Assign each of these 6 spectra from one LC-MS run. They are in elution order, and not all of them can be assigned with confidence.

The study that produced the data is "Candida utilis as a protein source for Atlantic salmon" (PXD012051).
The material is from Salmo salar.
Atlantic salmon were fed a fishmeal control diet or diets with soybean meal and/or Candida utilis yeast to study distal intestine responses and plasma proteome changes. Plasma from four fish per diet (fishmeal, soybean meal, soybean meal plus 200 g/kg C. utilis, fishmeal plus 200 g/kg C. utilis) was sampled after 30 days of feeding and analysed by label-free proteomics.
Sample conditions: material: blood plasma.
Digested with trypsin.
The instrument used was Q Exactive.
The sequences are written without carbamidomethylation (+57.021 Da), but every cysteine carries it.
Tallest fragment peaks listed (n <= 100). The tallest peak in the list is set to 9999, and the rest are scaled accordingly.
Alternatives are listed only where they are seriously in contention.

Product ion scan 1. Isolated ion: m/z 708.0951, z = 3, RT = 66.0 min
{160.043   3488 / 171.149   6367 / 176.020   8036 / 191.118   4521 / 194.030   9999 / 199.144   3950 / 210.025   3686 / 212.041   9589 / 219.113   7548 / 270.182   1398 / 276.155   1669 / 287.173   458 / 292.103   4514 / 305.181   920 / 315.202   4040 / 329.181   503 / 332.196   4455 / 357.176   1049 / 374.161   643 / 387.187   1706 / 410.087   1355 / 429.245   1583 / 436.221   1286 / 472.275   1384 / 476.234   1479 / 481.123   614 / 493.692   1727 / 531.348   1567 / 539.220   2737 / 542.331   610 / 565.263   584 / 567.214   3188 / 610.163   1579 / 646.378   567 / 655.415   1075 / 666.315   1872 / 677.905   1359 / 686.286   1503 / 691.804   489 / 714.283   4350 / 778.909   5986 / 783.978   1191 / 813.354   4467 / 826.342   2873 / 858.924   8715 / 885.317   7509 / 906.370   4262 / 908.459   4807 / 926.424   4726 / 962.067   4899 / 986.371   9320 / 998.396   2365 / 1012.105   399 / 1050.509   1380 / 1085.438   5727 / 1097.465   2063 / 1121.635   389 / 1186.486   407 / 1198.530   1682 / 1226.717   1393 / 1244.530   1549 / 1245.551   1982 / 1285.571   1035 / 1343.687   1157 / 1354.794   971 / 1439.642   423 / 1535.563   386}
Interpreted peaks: 171.149 [a2] | 199.144 [b2] | 270.182 [b3] | 315.202 [y3] | 429.245 [y4] | 542.331 [y5] | 655.415 [y6] | 677.905 [y12 2+] | 783.978 [y14 2+] | 962.067 [y18 2+] | 1226.717 [y11] | 1354.794 [y12]
Possible identities:
1) VVAEGVLVKKETNVLLNPAK as its M+1 isotope [90%]
Formula: C96H169N25O28
Cleavages seen: 9 of 19
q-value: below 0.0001
Neutral mass: 2121.263 Da (M+1 peak)

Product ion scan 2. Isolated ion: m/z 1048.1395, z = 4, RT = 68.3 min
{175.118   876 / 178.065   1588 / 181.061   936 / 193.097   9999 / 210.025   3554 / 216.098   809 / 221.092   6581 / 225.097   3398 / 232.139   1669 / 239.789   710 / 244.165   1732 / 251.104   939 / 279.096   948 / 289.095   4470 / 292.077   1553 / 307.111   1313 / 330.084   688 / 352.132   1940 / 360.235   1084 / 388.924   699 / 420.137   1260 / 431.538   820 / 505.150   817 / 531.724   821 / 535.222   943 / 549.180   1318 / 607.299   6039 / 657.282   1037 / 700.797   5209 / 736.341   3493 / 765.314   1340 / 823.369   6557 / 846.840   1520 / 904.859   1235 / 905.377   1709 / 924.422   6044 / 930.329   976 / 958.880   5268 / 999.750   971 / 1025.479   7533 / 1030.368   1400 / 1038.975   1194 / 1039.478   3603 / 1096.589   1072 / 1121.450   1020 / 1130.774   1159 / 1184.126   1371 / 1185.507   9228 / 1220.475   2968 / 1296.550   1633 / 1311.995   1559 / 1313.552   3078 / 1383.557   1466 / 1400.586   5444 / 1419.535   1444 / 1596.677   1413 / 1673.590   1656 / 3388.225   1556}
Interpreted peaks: 175.118 [y1] | 193.097 [a2] | 216.098 [SQ internal] | 221.092 [b2] | 232.139 [y2] | 251.104 [DY-CO internal] | 279.096 [DY internal] | 289.095 [CQ internal] | 292.077 [MC internal] | 352.132 [b3] | 360.235 [y3] | 420.137 [MCQ internal] | 549.180 [CCID internal] | 607.299 [y5] | 657.282 [y11 2+] | 700.797 [y12 2+] | 736.341 [y6] | 765.314 [y13 2+] | 823.369 [y7] | 846.840 [y14 2+] | 924.422 [y8] | 1025.479 [y9] | 1185.507 [y10] | 1296.550 [y11-NH3] | 1313.552 [y11] | 1383.557 [y12-NH3] | 1400.586 [y12]
Possible identities:
1) GYMCQCDYDCLTHNECCIDYESQCTTSESCKGR as its M+2 isotope [80%]
2) GYMCQCDYDCLTHN[Deamidated]ECCIDYESQCTTSESCKGR as its M+1 isotope [15%]
From protein: Proteoglycan 4 isoform X1 (LOC106584136, A0A1S3PA95)
Species: Salmo salar
Neutral mass: 4188.529 Da (M+2 peak)

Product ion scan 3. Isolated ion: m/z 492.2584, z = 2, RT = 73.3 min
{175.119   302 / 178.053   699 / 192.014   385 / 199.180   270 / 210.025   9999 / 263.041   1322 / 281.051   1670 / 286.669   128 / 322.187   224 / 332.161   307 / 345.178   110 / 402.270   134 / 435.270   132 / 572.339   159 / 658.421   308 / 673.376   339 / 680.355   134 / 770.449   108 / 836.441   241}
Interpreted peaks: 175.119 [y1] | 286.669 [y4 2+] | 322.187 [y2] | 435.270 [y3] | 673.376 [y5] | 836.441 [y6]
Possible identities:
1) FYTHLFR [90%]
Formula: C49H66N12O10
Cleavages seen: 6 of 6
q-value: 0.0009
Neutral mass: 982.502 Da

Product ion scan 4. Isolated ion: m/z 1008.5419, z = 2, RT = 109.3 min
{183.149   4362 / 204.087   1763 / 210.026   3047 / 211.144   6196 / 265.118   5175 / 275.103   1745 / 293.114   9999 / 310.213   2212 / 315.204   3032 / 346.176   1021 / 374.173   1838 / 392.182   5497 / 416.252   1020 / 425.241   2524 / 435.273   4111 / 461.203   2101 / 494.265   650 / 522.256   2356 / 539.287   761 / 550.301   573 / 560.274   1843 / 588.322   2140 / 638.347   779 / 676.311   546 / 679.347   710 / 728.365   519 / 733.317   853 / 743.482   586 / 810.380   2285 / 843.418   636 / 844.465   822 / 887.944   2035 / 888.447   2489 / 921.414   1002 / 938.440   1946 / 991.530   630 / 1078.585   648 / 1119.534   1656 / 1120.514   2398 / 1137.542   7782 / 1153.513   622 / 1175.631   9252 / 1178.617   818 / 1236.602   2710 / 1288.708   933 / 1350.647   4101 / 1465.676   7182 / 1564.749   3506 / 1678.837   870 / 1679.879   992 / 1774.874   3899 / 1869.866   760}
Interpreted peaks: 310.213 [PLV internal] | 425.241 [PLVD internal] | 435.273 [y3] | 550.301 [y4] | 560.274 [y9-H2O 2+] | 638.347 [PLVDNV internal] | 679.347 [y5] | 810.380 [y6] | 887.944 [y15 2+] | 888.447 [y15 2+ iso1] | 921.414 [y7-NH3] | 938.440 [y7] | 1119.534 [y9-H2O] | 1120.514 [y9-NH3] | 1137.542 [y9] | 1236.602 [y10] | 1350.647 [y11] | 1465.676 [y12] | 1564.749 [y13] | 1774.874 [y15]
Possible identities:
1) LKPLVDNVQAQMEDLFR [90%]
Formula: C89H146N24O27S
Cleavages seen: 11 of 16
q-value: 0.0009
From protein: Type-4 ice-structuring protein (AFP4, B5X6Y1)
Species: Salmo salar
Neutral mass: 2015.069 Da

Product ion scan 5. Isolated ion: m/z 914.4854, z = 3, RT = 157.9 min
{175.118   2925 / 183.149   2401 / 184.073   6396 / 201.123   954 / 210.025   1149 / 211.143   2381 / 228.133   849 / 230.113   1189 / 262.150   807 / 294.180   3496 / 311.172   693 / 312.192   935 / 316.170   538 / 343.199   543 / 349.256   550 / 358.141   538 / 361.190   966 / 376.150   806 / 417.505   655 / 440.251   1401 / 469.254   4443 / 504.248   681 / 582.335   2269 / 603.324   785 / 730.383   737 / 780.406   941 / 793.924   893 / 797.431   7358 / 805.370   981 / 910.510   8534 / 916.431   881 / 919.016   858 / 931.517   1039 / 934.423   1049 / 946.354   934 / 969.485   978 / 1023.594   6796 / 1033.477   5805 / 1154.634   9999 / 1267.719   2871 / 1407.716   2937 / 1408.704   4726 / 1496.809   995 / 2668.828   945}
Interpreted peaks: 175.118 [y1] | 211.143 [b2-NH3] | 228.133 [IN internal] | 230.113 [TQ internal] | 294.180 [PLT-H2O internal] | 312.192 [PLT internal] | 358.141 [EM[Oxidation]V-H2O internal] | 376.150 [EM[Oxidation]V internal] | 440.251 [b4-CH4SO] | 469.254 [y3] | 504.248 [b4] | 582.335 [y4] | 603.324 [b5] | 780.406 [y6-NH3] | 797.431 [y6] | 805.370 [b7] | 910.510 [y7] | 969.485 [b9-CH4SO] | 1023.594 [y8] | 1033.477 [b9] | 1154.634 [y9] | 1267.719 [y10] | 1496.809 [y12]
Possible identities:
1) VKEM[Oxidation]VSDLDPLTQLMLINTIFFR as its M+2 isotope [95%]
Formula: C124H203N29O36S2
Cleavages seen: 13 of 22
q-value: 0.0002
From protein: Protein Z-dependent protease inhibitor isoform X1 (LOC106596263, A0A1S3QUH2)
Species: Salmo salar
Neutral mass: 2740.434 Da (M+2 peak)

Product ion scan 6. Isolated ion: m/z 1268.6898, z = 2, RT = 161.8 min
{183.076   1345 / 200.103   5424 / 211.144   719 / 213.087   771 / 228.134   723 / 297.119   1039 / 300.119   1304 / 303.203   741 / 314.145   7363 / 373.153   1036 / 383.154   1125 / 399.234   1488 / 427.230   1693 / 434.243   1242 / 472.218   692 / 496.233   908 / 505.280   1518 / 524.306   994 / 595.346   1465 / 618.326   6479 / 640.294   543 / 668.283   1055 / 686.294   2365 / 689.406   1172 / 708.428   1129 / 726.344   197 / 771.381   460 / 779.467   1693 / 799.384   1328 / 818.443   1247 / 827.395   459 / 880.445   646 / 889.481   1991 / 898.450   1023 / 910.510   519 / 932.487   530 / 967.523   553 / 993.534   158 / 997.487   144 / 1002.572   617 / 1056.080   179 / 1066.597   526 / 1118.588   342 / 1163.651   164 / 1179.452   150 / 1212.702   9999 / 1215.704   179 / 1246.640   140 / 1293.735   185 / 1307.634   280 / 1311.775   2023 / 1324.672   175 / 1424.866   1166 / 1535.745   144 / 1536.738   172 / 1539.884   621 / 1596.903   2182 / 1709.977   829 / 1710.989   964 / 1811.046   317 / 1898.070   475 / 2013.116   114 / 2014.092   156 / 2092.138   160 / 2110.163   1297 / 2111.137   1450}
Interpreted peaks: 183.076 [b2-NH3] | 200.103 [b2] | 211.144 [LP internal] | 213.087 [PD internal] | 228.134 [NL internal] | 297.119 [b3-NH3] | 300.119 [PDS internal] | 303.203 [y3] | 314.145 [b3] | 399.234 [a4] | 427.230 [b4] | 434.243 [y4] | 505.280 [y5] | 524.306 [PLIAE internal] | 595.346 [PLIAEA internal] | 689.406 [y7] | 726.344 [b7] | 818.443 [y8] | 827.395 [b8] | 889.481 [y9] | 997.487 [b10] | 1002.572 [y10] | 1212.702 [y12] | 1307.634 [b13-NH3] | 1311.775 [y13] | 1324.672 [b13] | 1424.866 [y14] | 1539.884 [y15] | 1596.903 [y16] | 1709.977 [y17] | 1710.989 [y17 iso1] | 1811.046 [y18] | 1898.070 [y19] | 2013.116 [y20] | 2014.092 [b20-H2O] | 2092.138 [y21-H2O] | 2110.163 [y21]
Possible identities:
1) AQNLPDSTLGDLVPLIAEALAMGVK [99%]
Formula: C112H190N28O36S
Cleavages seen: 19 of 24
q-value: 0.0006
Neutral mass: 2535.365 Da